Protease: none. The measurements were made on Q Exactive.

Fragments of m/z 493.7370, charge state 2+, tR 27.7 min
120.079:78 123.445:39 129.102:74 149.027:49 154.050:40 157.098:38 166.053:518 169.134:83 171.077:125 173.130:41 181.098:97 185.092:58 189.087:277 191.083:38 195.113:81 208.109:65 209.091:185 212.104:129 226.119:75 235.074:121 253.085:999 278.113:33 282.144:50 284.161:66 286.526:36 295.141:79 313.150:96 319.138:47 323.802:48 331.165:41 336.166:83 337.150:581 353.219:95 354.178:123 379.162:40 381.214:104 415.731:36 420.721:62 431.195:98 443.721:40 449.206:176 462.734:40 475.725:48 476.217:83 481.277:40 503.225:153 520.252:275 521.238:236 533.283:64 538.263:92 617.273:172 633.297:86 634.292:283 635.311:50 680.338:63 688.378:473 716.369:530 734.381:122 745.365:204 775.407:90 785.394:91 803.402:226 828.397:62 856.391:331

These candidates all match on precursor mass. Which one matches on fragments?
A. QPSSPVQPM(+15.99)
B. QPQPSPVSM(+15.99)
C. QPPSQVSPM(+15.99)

B, peptide QPQPSPVSM(+15.99).

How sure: 0.99
Explained peaks: 157.098 (int. PS-CO), 166.053 (y1+), 185.092 (int. PS), 189.087 (y2-CH4SO+), 208.109 (b2-H2O+), 209.091 (b2-NH3+), 226.119 (b2+), 235.074 (y2-H2O+), 253.085 (y2+), 282.144 (int. PSP), 284.161 (int. SPV), 295.141 (int. QPS-H2O), 313.150 (int. QPS), 336.166 (b3-H2O+), 337.150 (b3-NH3+), 354.178 (b3+), 381.214 (int. PSPV), 431.195 (y4-H2O+), 449.206 (y4+), 520.252 (b5-H2O+), 521.238 (b5-NH3+), 538.263 (b5+), 633.297 (y6+), 635.311 (b6+), 716.369 (b7-H2O+), 734.381 (b7+), 803.402 (b8-H2O+)